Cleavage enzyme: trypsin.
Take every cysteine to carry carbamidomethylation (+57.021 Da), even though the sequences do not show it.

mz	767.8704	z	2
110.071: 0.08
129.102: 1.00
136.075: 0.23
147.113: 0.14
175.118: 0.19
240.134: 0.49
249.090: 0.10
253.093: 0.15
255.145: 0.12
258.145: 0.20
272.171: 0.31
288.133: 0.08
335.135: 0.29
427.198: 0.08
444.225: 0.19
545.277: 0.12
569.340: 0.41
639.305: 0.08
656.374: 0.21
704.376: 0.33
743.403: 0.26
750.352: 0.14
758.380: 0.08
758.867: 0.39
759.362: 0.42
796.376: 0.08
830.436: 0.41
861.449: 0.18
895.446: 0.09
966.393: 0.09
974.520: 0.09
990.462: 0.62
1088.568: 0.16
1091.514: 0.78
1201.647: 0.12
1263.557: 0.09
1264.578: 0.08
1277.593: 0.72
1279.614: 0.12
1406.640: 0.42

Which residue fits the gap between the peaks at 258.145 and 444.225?
Peak-to-peak difference 186.080; matches tryptophan (W), residue mass 186.079.

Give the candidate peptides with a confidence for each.
KEWTCSSSPSLPR (prob. 0.99)

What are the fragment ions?
y(1) 175.12 | y(2) 272.17 | y(5) 569.34 | y(6) 656.37 | y(7) 743.40 | y(8) 830.44 | y(9) 990.46 | y(10) 1091.51 | y(11) 1277.59 | y(11)(2+) 639.31 | y(12) 1406.64 | b(2) 258.15 | b(3) 444.23 | b(4) 545.28 | b(8) 966.39 | b(11) 1263.56 | y(2)-NH3 255.15 | b(2)-H2O 240.13 | b(3)-NH3 427.20 | p-H2O(2+) 758.87 | p-NH3(2+) 759.36 | int. WT 288.13